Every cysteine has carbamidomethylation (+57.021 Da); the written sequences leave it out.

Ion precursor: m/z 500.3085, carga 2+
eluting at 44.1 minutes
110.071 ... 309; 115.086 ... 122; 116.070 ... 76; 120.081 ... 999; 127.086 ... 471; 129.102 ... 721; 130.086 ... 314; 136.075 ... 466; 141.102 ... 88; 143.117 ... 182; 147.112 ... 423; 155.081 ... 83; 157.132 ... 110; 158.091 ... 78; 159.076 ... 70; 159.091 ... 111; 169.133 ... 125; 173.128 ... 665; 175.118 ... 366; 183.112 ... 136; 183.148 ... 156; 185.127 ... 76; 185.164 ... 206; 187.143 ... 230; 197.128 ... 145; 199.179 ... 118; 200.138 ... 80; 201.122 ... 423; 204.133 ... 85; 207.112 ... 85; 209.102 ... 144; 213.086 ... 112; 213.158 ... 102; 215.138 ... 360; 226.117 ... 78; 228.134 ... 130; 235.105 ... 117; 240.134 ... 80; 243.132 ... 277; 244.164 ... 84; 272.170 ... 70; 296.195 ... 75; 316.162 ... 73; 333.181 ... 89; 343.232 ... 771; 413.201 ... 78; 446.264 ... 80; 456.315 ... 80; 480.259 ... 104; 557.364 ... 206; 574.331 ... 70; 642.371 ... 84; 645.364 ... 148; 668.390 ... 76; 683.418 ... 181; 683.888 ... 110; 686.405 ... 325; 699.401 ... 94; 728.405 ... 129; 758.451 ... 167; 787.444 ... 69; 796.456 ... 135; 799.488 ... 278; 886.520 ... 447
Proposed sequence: ISIETLPVK
Conf.: very strong
Modifications: none; Monoisotopic mass: 998.6012 Da; Error: +1.2 ppm; Intensity explained: 38%; Bond coverage: 7 of 8; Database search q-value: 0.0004; Source protein: Dihydroorotate dehydrogenase (quinone), mitochondrial (PTTT1_LOCUS23700, A0A8J9TME6); Measured neutral mass: 998.602 Da
What each peak is:
y1-H2O: 129.102
y1-NH3: 130.086
y1: 147.112
a2: 173.128
b2-H2O: 183.112
b2: 201.122
b3-H2O: 296.195
y3: 343.232
y4: 456.315
y5: 557.364
y6-H2O: 668.390
y6: 686.405
y7: 799.488
y8: 886.520

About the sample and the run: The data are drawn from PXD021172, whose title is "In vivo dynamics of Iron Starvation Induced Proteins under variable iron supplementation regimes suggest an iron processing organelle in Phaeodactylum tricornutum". organism=Phaeodactylum tricornutum. The sample: material: cells. The peptides come from proteins digested with trypsin. Source instrument: Q Exactive Plus.